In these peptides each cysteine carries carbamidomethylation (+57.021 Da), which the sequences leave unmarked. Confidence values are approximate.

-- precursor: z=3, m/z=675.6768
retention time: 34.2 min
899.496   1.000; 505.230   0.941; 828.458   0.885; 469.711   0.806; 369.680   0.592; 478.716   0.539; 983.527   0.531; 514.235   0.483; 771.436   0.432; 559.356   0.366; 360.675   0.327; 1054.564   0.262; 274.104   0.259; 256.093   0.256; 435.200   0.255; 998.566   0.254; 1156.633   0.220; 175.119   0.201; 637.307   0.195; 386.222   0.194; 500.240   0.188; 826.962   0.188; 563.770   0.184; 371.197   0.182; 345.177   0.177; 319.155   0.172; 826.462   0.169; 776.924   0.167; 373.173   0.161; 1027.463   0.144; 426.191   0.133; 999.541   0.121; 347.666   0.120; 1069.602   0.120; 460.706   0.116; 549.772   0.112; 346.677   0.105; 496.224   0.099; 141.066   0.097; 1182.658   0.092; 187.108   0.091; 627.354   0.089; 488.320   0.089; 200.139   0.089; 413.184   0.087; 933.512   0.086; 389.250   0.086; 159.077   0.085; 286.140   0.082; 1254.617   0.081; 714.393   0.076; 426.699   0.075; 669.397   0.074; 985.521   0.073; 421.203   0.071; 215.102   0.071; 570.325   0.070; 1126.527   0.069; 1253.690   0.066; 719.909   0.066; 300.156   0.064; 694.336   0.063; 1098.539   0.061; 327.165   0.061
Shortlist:
1) RVDEHTMSAVAGPDAVTLR - 0.99
PTMs: none | Molecular formula: C84H141N27O29S | Calculated mass: 2024.0109 Da | Error: -1.2 ppm | Bonds covered: 12 of 18 | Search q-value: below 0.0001 | Source protein: Trehalase (FRAAL4527, Q0RH64) | Residues: 132-150 | Taxon: Frankia alni
Ions assigned:
- y1, 175.119
- y3, 389.250
- y4, 488.320
- y5, 559.356
- y7, 771.436
- y7²⁺, 386.222
- y8, 828.458
- y9, 899.496
- y10, 998.566
- y11, 1069.602
- y12, 1156.633
- b5, 637.307
- b5²⁺, 319.155
- b6²⁺, 369.680
- b7²⁺, 435.200
- b8²⁺, 478.716
- b9, 1027.463
- b9²⁺, 514.235
- b10, 1126.527
- b10²⁺, 563.770
- b6-H2O²⁺, 360.675
- b7-H2O²⁺, 426.191
- b8-H2O²⁺, 469.711
- b9-H2O²⁺, 505.230
- a10, 1098.539
- internal-VD-CO, 187.108
- internal-VD, 215.102
- internal-DAV, 286.140
Probably co-isolated: GTDVVDAIAKAPTAAQDRPK/3 at m/z 675.36, with b2 159.077, b3 274.104, b4 373.173, y6 714.393, y9 983.527, y10 1054.564, y11 1182.658, y12 1253.690

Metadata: Derived from Frankia alni ACN14a. Recorded for this sample: strain: ACN14a. Proteolysis: trypsin. The spectra were recorded on Q Exactive.